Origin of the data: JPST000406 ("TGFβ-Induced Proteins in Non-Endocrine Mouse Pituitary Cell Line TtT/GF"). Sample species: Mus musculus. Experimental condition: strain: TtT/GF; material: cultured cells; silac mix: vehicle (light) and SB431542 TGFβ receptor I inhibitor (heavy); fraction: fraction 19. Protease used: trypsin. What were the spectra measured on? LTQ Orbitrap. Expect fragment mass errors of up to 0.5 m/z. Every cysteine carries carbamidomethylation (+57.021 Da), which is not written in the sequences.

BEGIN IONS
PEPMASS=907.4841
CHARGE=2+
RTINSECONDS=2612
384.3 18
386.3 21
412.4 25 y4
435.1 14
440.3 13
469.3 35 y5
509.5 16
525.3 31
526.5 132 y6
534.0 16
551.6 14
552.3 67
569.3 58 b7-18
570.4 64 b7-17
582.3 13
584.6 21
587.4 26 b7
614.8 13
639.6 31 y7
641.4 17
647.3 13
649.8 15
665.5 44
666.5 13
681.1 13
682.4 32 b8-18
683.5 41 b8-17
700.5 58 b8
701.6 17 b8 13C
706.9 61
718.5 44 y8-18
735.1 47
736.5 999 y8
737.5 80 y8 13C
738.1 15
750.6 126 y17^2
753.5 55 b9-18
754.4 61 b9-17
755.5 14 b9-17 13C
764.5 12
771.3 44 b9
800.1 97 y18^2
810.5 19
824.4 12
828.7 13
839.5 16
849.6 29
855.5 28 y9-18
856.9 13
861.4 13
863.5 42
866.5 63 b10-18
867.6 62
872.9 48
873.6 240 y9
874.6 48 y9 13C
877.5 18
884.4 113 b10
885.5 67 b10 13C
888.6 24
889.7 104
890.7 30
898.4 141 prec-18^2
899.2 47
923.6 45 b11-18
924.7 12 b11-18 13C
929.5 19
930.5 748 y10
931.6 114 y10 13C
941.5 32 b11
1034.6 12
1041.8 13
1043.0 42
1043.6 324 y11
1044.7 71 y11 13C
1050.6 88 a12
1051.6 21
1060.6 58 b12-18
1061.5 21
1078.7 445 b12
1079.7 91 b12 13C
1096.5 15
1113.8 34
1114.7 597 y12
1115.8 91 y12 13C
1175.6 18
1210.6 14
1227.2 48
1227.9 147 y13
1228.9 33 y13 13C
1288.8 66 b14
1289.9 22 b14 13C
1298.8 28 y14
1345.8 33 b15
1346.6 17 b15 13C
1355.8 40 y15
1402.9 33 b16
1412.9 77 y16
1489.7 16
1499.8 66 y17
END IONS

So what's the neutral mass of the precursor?
Computed: 1812.954 Da. Method: (m/z − 1.00728) × 2.

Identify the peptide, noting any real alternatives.
TNVSGGAIALGHPLGGSGSR[Label:13C(6)] (prob. 99%)